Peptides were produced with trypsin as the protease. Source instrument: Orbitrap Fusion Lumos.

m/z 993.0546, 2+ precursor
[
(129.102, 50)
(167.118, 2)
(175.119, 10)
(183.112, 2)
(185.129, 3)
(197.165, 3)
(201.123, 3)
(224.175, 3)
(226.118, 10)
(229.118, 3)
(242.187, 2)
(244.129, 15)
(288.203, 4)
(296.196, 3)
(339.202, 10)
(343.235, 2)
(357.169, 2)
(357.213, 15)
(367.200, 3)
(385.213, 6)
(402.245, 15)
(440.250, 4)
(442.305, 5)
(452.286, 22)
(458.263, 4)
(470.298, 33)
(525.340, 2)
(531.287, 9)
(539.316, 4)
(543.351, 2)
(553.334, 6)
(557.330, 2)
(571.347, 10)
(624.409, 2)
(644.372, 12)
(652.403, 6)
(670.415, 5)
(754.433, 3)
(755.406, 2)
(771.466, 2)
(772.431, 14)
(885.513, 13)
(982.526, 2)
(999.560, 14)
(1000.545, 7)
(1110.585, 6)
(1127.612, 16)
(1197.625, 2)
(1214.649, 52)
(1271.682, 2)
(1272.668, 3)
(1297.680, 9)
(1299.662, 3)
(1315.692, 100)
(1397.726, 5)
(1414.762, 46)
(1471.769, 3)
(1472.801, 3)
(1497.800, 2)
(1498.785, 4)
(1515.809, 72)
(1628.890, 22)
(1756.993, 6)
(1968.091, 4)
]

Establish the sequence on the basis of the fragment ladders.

The neutral mass calculated from the precursor m/z 993.0546 and charge 2+ is 1984.095 Da.

Stepping through the y ions from the C-terminus, beginning from water plus a proton (19.018):
y1 175.119: +156.101 = R
y2 288.203: +113.084 = L/I
y3 402.245: +114.042 = N
y4 531.287: +129.042 = E
y5 644.372: +113.085 = L/I
y6 772.431: +128.059 = Q
y7 885.513: +113.082 = L/I
y8 999.560: +114.047 = N
y9 1127.612: +128.052 = Q
y10 1214.649: +87.037 = S
y11 1315.692: +101.043 = T
y12 1414.762: +99.070 = V
y13 1515.809: +101.047 = T
y14 1628.890: +113.081 = L/I
y15 1756.993: +128.103 = K
Spacing between the final y ion and MH+: 228.11 = possibly D + L/I, or E + V, or M + P

b ladder, starting at 1.007 for a proton, read from the N-terminus:
b2 229.118: +228.111 = possibly D + L/I, or E + V, or M + P
b3 357.213: +128.095 = K
b4 470.298: +113.085 = L/I
b5 571.347: +101.049 = T
b6 670.415: +99.068 = V
b7 771.466: +101.051 = T

Combined: [gap 228.111]KLTVTSQNLQLENLR. These steps give only the mass of each gap. Any L could be I.

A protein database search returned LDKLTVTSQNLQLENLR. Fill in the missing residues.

LD weighs 228.111, for the gap of 228.111.
Calculated mass 1984.095 Da; observed 1984.095 Da.

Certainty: 0.99
Annotated peaks: y1 (175.119), a2 (201.123), b2 (229.118), int(KL) (242.187), int(DK) (244.129), y2 (288.203), b3-18 (339.202), int(KLT) (343.235), b3 (357.213), y3 (402.245), a4 (442.305), b4-18 (452.286), int(DKLT) (458.263), b4 (470.298), y4 (531.287), a5 (543.351), b5-18 (553.334), b5 (571.347), y5 (644.372), b6-18 (652.403), b6 (670.415), b7-17 (754.433), y6-17 (755.406), b7 (771.466), y6 (772.431), y7 (885.513), y8-17 (982.526), y8 (999.560), y9-17 (1110.585), y9 (1127.612), y10-17 (1197.625), y10 (1214.649), y11-18 (1297.680), y11 (1315.692), y12-17 (1397.726), y12 (1414.762), y13-18 (1497.800), y13-17 (1498.785), y13 (1515.809), y14 (1628.890), y15 (1756.993)